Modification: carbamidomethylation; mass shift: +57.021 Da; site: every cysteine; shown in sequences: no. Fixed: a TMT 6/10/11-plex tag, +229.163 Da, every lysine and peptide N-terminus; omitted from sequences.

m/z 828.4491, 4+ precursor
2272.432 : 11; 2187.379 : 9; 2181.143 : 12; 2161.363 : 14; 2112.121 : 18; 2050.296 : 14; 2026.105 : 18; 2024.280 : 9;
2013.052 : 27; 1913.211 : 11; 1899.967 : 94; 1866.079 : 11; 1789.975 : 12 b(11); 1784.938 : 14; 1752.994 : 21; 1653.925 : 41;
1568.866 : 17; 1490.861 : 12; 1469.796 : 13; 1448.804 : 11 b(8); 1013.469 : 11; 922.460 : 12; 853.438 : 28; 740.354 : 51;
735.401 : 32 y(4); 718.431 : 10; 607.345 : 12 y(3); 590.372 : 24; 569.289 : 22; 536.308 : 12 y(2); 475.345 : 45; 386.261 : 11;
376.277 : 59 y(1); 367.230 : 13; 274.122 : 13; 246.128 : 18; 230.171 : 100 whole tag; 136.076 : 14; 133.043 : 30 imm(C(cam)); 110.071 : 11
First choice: SCN(deam)CLLLKVNQIGSVTESLQACK
Confidence in the match: 0.80
Alternatives: SCNCLLLKVN(deam)QIGSVTESLQACK [0.05]
Too few site-determining ions to place the modification firmly.
From protein: Alpha-enolase (ENO1, P06733)
Residues: 336-358
Measured neutral mass: 3309.767 Da

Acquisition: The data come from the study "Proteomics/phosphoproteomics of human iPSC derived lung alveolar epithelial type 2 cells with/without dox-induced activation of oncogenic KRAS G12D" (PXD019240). Taxon: Homo sapiens. The sample: strain: iPSC line with NKX2-1 GFP and SFTPC tdTomato reporters; material: iPSC-derived alveolar epithelial type 2 cells; genotype: doxycycline-inducible KRAS G12D in AAVS1; extract: whole proteome; tmt mix: doxycycline vs vehicle. Digestion protease: trypsin. The spectra were recorded on Q Exactive HF-X. Processing: isotope clusters collapsed and converted to charge 1; other peaks left as measured.